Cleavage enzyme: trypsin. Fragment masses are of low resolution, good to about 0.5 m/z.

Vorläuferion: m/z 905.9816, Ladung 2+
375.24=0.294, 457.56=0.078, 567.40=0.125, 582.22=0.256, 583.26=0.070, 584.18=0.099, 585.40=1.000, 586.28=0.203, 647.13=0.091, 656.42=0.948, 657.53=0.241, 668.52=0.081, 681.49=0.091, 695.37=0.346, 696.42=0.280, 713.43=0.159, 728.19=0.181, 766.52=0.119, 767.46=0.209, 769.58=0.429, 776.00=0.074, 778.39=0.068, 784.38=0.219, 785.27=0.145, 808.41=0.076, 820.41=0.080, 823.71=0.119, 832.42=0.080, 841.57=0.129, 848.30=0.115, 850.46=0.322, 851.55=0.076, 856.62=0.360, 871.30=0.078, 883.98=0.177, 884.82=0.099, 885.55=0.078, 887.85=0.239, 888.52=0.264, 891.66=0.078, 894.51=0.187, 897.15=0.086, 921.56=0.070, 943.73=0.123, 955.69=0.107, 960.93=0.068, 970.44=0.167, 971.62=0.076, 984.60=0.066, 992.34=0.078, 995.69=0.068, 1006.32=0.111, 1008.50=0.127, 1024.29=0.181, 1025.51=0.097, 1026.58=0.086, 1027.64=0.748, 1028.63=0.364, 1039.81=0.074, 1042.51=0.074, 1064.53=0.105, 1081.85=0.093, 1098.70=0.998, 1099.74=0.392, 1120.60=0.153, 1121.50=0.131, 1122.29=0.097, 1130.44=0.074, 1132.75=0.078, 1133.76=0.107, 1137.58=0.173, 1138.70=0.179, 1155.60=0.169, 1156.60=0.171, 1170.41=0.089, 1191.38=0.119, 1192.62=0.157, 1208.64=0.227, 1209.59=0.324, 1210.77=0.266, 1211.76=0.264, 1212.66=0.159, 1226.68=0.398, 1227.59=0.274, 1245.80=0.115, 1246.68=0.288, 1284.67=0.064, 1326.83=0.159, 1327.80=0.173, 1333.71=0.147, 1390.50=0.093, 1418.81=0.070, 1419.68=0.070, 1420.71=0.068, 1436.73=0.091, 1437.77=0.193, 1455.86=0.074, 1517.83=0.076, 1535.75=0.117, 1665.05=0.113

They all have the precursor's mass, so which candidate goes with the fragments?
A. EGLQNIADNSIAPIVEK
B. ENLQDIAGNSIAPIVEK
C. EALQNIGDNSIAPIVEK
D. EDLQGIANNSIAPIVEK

B
The b and y ion matches total 15 for A, 21 for B, 14 for C and 15 for D.

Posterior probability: 99%
Identified fragments: 585.40 is y5; 1098.70 is y11; 656.42 is y6; 1027.64 is y10; 769.58 is y7; 1226.68 is b12; 1099.74 is y11+i; 1028.63 is y10+i; 856.62 is y8; 695.37 is b6-H2O; 1209.59 is b12-NH3; 375.24 is y3; 1227.59 is b12+i; 1210.77 is b12-NH3+i; 1211.76 is y12; 582.22 is b5-H2O; 657.53 is y6+i; 1208.64 is b12-H2O; 784.38 is b7; 767.46 is b7-NH3; 586.28 is y5+i; 1437.77 is y14-NH3; 728.19 is y14²⁺; 1137.58 is b11-H2O; 1155.60 is b11; 713.43 is b6; 1212.66 is y12+i; 1326.83 is y13; 841.57 is y16²⁺ or b8; 567.40 is y5-H2O; 766.52 is b7-H2O; 1535.75 is b15; 1436.73 is b14; 897.15 is prec-H2O²⁺; 1517.83 is b15-H2O; 1042.51 is b10; 1418.81 is b14-H2O; 1419.68 is b14-NH3; 1420.71 is b14-NH3+i